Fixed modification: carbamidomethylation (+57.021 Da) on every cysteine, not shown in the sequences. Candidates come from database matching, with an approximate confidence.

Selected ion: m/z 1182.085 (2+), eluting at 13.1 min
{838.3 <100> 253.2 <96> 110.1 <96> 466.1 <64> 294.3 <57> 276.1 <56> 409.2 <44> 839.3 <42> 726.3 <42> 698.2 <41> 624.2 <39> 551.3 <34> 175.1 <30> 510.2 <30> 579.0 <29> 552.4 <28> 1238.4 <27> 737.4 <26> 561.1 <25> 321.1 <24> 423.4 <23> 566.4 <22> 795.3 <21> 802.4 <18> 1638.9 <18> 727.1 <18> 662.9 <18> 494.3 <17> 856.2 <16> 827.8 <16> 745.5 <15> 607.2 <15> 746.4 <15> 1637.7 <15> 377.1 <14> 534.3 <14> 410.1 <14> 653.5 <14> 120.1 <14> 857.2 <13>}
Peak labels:
- 175.1: y1+ +R
- 510.2: y4+ +ATY
- 624.2: y5+ +N
- 737.4: y6+ +L
- 838.3: y7+ +T
- 1238.4: y11+
- 1637.7: y15+
- 294.3: b3+ +GVH
- 409.2: b4+ +D
- 466.1: b5+ +G
- 579.0: b6+ +L
- 726.3: b7+ +F
- 321.1: y2-NH3+
- 607.2: y5-NH3+
- 276.1: b3-H2O+
- 561.1: b6-H2O+
- 551.3: a6+
- 698.2: a7+
- 856.2: a9+
- 110.1: immonium H
- 120.1: immonium F
- 410.1: b4+ isotope
- 839.3: y7+ isotope
- 1638.9: y15+ isotope
Suggested sequence: GVHDGLFTGQIDAVDTLNATYR
Probability correct: 99%
Theoretical neutral mass: 2362.1553 Da
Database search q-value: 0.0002
Neutral mass: 2362.155 Da

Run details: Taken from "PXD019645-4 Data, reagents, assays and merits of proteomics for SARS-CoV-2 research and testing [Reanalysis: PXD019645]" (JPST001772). The protein sample was treated with trypsin for digestion. Instrument of acquisition: Orbitrap Fusion Lumos. Expect fragment mass errors of up to 0.5 m/z.